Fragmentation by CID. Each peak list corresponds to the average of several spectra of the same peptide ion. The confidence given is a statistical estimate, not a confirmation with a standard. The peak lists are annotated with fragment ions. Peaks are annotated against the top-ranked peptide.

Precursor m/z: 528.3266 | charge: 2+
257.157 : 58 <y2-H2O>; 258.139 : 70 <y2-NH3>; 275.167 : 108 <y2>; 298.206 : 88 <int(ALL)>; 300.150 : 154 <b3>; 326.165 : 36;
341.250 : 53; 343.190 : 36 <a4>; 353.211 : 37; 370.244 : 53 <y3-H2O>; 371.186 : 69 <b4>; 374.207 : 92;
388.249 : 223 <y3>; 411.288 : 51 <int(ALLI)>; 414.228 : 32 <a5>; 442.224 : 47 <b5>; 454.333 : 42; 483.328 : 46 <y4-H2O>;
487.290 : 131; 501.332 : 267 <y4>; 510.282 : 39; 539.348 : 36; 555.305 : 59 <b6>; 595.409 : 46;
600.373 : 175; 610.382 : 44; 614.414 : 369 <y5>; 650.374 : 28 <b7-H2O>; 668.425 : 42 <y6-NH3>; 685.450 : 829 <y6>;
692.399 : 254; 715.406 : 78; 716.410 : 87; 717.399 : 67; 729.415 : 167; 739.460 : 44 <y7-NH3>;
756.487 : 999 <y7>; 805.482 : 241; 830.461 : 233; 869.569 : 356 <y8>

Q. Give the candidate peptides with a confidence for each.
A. GELAALLIQK
Match probability: 99%
Lower-ranked matches: none found

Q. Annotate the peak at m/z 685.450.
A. m/z 685.450 is identified as y6, representing the last 6 residues (ALLIQK), charge 1+.

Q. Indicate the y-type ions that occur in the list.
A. y2, y3, y4, y5, y6, y7 and y8.